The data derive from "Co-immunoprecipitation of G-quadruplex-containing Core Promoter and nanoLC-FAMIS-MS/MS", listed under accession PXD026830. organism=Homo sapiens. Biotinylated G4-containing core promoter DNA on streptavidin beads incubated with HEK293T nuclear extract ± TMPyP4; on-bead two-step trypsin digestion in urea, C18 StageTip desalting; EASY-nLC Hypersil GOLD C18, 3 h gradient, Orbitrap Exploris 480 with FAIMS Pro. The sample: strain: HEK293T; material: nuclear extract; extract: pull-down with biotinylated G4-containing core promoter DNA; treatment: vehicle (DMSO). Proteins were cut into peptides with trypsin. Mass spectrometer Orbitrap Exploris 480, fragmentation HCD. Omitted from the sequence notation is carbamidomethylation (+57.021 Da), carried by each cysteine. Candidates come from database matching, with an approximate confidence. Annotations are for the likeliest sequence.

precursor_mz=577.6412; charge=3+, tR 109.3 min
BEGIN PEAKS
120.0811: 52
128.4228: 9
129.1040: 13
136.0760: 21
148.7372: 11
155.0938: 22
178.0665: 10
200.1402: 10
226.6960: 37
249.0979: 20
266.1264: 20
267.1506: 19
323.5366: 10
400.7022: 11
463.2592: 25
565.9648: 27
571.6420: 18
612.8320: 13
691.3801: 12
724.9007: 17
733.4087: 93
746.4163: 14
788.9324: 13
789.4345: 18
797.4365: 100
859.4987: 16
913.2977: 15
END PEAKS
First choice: no reliable match